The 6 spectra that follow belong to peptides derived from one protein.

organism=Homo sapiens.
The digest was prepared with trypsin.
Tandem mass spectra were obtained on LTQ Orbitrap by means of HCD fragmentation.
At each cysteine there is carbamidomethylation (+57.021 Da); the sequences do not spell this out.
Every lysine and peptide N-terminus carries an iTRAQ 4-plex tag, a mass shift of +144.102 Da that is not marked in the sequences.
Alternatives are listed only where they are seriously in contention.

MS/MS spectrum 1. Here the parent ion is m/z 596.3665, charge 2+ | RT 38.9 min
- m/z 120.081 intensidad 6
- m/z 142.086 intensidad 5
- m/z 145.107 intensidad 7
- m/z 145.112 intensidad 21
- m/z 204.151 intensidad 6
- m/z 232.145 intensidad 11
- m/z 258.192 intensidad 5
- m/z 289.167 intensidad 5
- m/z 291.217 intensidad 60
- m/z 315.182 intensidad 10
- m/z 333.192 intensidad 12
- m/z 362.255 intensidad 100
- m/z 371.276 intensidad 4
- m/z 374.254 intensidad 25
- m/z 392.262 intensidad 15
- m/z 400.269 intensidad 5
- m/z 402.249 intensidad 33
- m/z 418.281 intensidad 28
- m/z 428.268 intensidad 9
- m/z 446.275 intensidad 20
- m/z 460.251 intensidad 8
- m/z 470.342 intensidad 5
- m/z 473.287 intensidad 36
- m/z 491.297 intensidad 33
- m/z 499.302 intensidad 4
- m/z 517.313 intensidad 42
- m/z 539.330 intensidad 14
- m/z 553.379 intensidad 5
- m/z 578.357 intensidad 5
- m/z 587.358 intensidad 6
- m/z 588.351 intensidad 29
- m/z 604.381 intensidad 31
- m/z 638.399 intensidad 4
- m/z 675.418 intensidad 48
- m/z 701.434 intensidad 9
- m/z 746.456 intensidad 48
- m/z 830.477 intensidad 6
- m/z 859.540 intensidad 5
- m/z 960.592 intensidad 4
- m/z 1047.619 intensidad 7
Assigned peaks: 232.145 b1, 291.217 y1, 315.182 b2-H2O, 333.192 b2, 362.255 y2, 418.281 a3, 428.268 b3-H2O, 446.275 b3, 473.287 y3-H2O, 491.297 y3, 499.302 b4-H2O, 517.313 b4, 587.358 precursor-H2O++, 588.351 b5, 604.381 y4, 675.418 y5, 701.434 b6, 746.456 y6, 830.477 b7, 859.540 y7, 960.592 y8
Match: STIAALEAK
P(correct): 99%

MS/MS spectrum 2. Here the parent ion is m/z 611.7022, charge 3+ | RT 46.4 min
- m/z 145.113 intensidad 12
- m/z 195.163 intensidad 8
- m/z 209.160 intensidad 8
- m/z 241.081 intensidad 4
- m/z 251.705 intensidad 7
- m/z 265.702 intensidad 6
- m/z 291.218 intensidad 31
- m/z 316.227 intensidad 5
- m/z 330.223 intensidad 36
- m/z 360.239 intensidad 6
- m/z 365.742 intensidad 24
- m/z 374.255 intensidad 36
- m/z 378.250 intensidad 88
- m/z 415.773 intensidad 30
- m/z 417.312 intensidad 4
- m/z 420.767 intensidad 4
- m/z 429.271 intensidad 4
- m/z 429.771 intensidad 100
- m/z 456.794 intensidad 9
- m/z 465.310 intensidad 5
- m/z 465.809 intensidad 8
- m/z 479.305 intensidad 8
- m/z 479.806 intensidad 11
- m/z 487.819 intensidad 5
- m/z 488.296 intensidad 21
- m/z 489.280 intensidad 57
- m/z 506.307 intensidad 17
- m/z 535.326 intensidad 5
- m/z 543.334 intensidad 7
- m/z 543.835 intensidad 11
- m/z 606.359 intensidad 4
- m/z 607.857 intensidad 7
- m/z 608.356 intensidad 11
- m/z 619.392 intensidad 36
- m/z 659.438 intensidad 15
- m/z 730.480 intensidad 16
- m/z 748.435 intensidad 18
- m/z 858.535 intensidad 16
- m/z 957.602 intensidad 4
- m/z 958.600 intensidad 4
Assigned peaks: 209.160 b1++, 265.702 b2++, 291.218 y1, 330.223 b3++, 360.239 y2-H2O, 365.742 b4++, 378.250 y2, 417.312 b1, 420.767 b5-H2O++, 429.771 b5++, 479.305 b6++, 488.296 y3-H2O, 489.280 y3-NH3, 506.307 y3, 543.334 b7++, 607.857 b8++, 619.392 y4, 659.438 b3, 730.480 b4, 748.435 y5, 858.535 b5, 957.602 b6, 958.600 b6 isotope
Match: KLEAQVQELQSK
P(correct): 99%

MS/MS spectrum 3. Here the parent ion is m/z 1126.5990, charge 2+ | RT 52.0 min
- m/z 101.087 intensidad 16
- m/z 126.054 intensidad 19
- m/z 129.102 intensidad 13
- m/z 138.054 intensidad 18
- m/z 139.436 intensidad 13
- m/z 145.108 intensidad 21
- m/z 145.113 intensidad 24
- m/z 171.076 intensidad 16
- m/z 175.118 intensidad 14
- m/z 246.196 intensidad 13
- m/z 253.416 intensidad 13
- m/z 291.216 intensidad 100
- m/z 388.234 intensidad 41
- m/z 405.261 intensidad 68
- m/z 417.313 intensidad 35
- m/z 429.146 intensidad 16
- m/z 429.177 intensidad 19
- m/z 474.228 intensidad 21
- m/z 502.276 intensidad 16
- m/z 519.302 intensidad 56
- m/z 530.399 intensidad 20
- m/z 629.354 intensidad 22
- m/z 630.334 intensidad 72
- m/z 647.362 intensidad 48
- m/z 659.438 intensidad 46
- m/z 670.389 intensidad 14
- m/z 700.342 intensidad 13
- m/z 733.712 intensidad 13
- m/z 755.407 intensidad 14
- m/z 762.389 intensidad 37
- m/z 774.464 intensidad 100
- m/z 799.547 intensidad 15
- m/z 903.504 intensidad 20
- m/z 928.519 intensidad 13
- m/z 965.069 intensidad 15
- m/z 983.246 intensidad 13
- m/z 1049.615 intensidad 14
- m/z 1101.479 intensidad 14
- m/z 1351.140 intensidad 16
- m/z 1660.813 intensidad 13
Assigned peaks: 291.216 y1, 388.234 y2-NH3, 405.261 y2, 417.313 b1, 502.276 y3-NH3, 519.302 y3, 530.399 b2, 629.354 y4-H2O, 630.334 y4-NH3, 647.362 y4, 659.438 b3, 762.389 y5, 774.464 b4, 903.504 b5
Match: KLEDEILVM[+15.9949]DDQNNK
P(correct): 99%

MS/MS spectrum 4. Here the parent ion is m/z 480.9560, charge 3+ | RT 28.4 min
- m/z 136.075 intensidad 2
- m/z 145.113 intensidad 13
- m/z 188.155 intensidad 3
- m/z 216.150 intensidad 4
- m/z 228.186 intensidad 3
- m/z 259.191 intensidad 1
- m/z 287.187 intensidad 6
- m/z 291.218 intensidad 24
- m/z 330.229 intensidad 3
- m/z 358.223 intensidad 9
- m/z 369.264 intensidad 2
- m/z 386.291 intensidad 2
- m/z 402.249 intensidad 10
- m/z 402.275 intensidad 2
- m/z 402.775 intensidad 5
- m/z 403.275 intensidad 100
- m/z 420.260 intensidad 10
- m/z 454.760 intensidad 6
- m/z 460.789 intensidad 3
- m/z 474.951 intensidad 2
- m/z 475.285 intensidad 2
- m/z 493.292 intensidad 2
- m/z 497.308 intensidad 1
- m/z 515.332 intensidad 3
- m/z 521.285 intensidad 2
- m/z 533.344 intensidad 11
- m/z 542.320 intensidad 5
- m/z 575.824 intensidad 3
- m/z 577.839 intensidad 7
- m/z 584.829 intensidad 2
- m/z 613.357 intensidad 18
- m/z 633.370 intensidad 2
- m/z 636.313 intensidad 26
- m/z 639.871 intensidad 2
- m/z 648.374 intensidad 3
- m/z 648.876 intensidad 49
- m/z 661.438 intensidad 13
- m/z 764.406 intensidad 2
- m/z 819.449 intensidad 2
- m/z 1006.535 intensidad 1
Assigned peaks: 136.075 imm Y, 188.155 a1, 216.150 b1, 259.191 a2, 287.187 b2, 291.218 y1, 330.229 a3, 358.223 b3, 386.291 int(KL), 402.249 y2-H2O, 403.275 y4++, 420.260 y2, 454.760 b6++, 460.789 y5++, 474.951 precursor-H2O+++, 475.285 precursor-NH3+++, 493.292 a4, 515.332 y3-H2O, 521.285 b4, 533.344 y3, 542.320 y6++, 575.824 b8++, 577.839 y7++, 613.357 y8++, 636.313 b5
Match: AAAYDKLEK
P(correct): 99%

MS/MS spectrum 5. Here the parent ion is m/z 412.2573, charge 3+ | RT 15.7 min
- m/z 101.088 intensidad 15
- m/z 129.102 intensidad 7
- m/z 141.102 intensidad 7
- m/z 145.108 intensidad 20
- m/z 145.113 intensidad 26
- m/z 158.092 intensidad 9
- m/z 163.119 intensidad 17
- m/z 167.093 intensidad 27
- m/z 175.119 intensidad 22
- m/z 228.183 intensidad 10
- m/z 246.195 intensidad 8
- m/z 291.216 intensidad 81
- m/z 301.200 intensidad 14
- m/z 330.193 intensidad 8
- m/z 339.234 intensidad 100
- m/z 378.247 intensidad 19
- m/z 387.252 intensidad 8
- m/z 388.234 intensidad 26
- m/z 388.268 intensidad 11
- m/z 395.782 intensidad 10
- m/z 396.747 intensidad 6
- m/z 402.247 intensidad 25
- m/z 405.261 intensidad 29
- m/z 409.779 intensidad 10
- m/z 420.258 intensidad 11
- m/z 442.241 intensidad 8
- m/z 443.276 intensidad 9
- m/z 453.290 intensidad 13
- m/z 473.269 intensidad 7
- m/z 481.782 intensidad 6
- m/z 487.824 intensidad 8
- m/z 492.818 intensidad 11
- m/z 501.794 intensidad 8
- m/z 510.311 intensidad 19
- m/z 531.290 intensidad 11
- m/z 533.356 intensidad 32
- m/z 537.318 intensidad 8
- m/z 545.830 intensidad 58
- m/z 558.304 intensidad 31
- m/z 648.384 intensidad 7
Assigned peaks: 291.216 y1, 330.193 b2, 339.234 y3++, 387.252 y2-H2O, 388.234 y2-NH3, 396.747 y4++, 405.261 y2, 443.276 b3, 453.290 y5++, 501.794 y6-NH3++, 510.311 y6++, 558.304 b4
Match: ANLDKNK
P(correct): 99%

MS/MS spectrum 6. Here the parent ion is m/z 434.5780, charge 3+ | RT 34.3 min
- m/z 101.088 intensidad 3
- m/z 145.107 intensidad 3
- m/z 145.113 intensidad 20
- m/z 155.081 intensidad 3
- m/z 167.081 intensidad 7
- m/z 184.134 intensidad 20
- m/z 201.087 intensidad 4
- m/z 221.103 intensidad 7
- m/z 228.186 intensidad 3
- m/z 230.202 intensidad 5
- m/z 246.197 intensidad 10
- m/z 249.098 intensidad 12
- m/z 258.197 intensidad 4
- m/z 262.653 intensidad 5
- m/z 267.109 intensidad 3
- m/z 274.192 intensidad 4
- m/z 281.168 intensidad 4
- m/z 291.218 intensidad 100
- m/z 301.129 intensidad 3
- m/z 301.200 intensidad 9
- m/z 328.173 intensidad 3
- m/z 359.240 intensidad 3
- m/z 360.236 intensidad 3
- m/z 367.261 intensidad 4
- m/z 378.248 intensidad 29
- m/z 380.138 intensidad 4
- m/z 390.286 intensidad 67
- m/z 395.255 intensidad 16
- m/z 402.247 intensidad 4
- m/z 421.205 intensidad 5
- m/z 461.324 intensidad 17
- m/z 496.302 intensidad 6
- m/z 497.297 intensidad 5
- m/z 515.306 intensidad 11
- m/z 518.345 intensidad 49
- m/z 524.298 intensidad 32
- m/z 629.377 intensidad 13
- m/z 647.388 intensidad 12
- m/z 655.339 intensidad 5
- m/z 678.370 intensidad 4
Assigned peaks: 230.202 a1, 249.098 int(HE-H2O), 258.197 b1, 262.653 b3++, 267.109 int(HE), 274.192 y1-NH3, 291.218 y1, 328.173 b4++, 367.261 a2, 390.286 y2, 395.255 b2, 421.205 b6++, 461.324 y3, 496.302 a3, 518.345 y4, 524.298 b3, 629.377 y5-H2O, 647.388 y5, 655.339 b4
Match: LHEMEGAVK
P(correct): 99%

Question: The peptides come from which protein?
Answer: Myosin-11 (MYH11, P35749).